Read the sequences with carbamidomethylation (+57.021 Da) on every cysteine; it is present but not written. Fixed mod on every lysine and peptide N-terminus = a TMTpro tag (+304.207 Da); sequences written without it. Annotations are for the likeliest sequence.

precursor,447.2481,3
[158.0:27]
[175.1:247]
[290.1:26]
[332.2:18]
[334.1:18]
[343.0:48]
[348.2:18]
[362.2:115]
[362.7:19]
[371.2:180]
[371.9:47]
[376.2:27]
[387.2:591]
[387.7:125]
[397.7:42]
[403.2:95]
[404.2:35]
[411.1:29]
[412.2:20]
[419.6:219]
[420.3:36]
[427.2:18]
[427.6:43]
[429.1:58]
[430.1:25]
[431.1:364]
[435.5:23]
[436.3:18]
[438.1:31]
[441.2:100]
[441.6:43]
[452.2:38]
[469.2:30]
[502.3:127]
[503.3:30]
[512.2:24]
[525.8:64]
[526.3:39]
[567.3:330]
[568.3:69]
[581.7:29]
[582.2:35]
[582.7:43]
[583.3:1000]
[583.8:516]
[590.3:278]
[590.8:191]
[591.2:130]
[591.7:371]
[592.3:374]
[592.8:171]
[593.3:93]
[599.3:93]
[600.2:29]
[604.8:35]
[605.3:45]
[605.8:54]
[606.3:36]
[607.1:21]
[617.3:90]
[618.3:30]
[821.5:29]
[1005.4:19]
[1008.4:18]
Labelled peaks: {"b7^2": 583.3, "y6^2": 387.2, "b2": 567.3, "y1": 175.1, "b4^2": 419.6, "y4": 502.3, "b3^2": 362.2, "prec-H2O^3": 441.2, "y3": 403.2, "y5-H2O": 599.3, "y5": 617.3, "b2+i": 568.3, "b6^2": 525.8, "b1": 452.2, "y3+i": 404.2, "b5^2": 469.2, "y5+i": 618.3, "y4+i": 503.3, "y5-H2O+i": 600.2, "y2": 290.1}
Assignment: FDRDVLDR
Confidence: almost certain
Competing matches: -
Elemental formula: C52[13C]7H95N15[15N]2O18; Cleavages seen: 7 of 7; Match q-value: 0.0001; Organism: Streptomyces formicae; Observed mass: 1338.722 Da; Order not shown by the fragments: none

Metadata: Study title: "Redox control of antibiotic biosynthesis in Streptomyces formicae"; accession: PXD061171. The origin of the sample is Streptomyces formicae. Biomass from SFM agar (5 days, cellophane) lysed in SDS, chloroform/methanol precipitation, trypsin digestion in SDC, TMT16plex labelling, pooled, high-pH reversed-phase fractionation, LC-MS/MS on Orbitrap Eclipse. Recorded for this sample: material: whole-cell biomass; medium: SFM agar; time: 5 days growth. Protease: trypsin. Spectra were recorded on Orbitrap Eclipse using CID fragmentation. Fragment masses are of low resolution, good to about 0.5 m/z.